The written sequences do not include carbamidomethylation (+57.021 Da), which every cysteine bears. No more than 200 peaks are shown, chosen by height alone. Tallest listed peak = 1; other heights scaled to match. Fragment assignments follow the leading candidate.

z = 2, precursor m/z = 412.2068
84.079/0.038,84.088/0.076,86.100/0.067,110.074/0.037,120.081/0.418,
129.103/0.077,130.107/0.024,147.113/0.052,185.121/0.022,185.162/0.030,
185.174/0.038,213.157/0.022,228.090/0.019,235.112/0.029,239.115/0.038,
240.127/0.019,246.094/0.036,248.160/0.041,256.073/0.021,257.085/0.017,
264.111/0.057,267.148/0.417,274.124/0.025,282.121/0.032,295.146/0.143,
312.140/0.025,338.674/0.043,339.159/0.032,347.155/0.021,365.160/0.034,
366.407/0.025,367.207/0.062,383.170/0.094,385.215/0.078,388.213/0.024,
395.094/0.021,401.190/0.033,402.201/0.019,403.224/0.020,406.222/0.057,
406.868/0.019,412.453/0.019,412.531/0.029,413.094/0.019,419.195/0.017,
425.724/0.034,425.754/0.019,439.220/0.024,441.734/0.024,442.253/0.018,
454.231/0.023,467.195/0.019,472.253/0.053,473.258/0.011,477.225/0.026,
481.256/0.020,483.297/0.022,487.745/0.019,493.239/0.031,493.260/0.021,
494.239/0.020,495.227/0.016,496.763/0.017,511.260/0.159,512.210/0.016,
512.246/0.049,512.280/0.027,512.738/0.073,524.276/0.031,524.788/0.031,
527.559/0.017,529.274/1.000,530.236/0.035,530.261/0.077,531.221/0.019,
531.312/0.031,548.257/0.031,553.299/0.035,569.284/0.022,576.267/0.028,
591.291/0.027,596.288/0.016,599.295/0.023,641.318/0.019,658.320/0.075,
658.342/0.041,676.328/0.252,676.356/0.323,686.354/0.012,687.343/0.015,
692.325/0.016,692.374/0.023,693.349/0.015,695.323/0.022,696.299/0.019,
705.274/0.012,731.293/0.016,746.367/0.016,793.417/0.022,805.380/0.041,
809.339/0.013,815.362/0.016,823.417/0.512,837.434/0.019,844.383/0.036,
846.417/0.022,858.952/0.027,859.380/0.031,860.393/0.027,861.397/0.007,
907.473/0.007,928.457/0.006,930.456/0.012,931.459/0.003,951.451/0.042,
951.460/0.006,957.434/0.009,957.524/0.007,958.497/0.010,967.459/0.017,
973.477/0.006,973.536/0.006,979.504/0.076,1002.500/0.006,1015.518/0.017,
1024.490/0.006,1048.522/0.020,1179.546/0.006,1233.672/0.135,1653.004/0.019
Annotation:
mz,ion
147.11,y1
248.16,y2
385.22,y3
472.25,y4
529.27,y5
676.33,y6
338.67,y6^2
295.15,b2
576.27,b5
339.16,b6^2
129.10,y1-H2O
367.21,y3-H2O
454.23,y4-H2O
511.26,y5-H2O
512.25,y5-NH3
658.32,y6-H2O
267.15,a2
548.26,a5
823.42,precursor
239.12,int HT
264.11,int GSH-H2O
282.12,int GSH
383.17,int GSHT
84.08,imm. K-NH3
110.07,imm. H
120.08,imm. F
473.26,y4+i
Candidate sequences:
1) FFGSHTK (near certain)
Modifications: none
Molecular formula: C39H54N10O10
Calculated mass: 822.4024 Da
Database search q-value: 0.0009
Precursor neutral mass: 822.399 Da
Residues the ladder does not order: none

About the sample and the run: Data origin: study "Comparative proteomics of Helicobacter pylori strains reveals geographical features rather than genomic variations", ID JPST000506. The proteins were cleaved with trypsin.